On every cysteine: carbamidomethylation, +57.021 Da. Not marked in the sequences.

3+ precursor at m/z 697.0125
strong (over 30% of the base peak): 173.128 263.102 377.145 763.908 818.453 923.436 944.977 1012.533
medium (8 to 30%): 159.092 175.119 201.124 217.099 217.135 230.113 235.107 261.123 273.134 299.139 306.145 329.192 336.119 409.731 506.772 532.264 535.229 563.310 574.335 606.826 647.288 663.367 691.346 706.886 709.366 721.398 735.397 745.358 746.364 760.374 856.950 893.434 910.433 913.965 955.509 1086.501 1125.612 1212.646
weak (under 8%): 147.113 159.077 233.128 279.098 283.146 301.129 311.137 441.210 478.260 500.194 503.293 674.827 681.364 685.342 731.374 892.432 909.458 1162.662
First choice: FN(+0.98)NWGGSLSIGHPFAATGVR
P(correct): 0.95
Mods: deamidation on N2
Elemental formula: C95H137N27O27
Precursor error: -1.0 ppm
Explained intensity: 62%
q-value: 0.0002
Protein match: acetyl-CoA C-acyltransferase (PSYICH_LOCUS14316, A0A9P0DD85)
Location: 413-432
Measured neutral mass: 2088.016 Da
Fragment matches:
818.45 → y8+
763.91 → y16++
173.13 → int(SL-CO)
377.15 → b3+
1012.53 → y10+
263.10 → b2+
735.40 → y15++
856.95 → y17++
273.13 → int(NW-CO)
606.83 → y12++
159.09 → W immonium
691.35 → prec-NH3+++
235.11 → a2+
201.12 → int(SL)
1212.65 → y12+
175.12 → y1+
955.51 → y9+
663.37 → y13++
409.73 → y8++
563.31 → y11++
574.34 → y6+
230.11 → int(ATG)
706.89 → y14++
1125.61 → y11+
721.40 → y7+
913.97 → y18++
506.77 → y10++
159.08 → int(TG)
301.13 → int(NW)
478.26 → y9++
503.29 → y5+

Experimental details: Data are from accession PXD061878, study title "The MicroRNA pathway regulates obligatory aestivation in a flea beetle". Organism of origin: Psylliodes chrysocephalus. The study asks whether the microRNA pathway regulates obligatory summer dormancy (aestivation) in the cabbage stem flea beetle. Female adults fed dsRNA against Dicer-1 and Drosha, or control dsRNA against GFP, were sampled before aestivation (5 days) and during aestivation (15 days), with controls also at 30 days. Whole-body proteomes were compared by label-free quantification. The sample: material: whole body, adult females (pool of 4). The digestion used trypsin. Acquisition details: instrument Q Exactive, fragmentation HCD.